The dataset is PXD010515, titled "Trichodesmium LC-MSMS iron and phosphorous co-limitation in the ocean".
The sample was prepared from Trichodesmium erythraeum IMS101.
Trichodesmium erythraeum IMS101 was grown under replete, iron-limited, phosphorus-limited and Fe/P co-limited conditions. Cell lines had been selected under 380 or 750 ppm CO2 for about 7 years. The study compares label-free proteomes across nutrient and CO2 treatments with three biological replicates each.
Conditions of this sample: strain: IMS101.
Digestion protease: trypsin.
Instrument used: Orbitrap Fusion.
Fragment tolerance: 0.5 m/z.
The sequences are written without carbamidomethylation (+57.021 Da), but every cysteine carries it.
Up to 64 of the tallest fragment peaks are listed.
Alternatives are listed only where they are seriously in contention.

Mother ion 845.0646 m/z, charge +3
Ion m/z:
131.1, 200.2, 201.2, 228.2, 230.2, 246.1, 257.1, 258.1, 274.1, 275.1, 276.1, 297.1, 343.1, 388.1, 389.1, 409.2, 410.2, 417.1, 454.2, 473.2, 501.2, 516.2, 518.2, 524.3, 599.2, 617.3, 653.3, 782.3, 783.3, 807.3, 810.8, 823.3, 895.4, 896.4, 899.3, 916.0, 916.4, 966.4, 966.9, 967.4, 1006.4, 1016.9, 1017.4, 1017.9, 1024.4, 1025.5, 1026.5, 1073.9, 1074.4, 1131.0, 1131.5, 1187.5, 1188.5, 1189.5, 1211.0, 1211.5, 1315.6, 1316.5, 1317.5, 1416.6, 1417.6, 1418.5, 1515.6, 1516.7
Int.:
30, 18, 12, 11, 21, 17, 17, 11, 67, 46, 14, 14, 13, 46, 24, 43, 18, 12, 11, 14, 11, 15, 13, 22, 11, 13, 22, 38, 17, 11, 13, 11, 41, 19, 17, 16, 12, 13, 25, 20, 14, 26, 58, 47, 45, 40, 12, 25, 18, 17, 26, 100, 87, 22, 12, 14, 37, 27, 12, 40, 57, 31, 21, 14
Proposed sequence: ICNITTGEEVTKYELEEDFSR [99%]
PTMs: only the fixed ones
Backbone bonds with an ion: 17 of 20
Protein match: Stress protein (Tery_0707, Q118D3)
Residues: 132-152
Observed mass: 2532.172 Da
Peak labels:
- y9+, 1187.5
- y9+ iso1, 1188.5
- b2+, 274.1
- y17++, 1017.4
- b3+, 388.1
- y8+, 1024.4
- y3+, 409.2
- y7+, 895.4
- y11+, 1416.6
- y6+, 782.3
- y10+, 1315.6
- y10+ iso1, 1316.5
- y18++, 1073.9
- y16++, 966.9
- y4+, 524.3
- y5+, 653.3
- y12+, 1515.6
- y7+ iso1, 896.4
- a2+, 246.1
- y19++, 1131.0
- y6+ iso1, 783.3
- y15++, 916.0
- y12+ iso1, 1516.7
- y8-H2O+, 1006.4
- a4+ or y11+++, 473.2
- b14-H2O++, 810.8
- y20++, 1211.0
- y13++, 823.3
- b4+, 501.2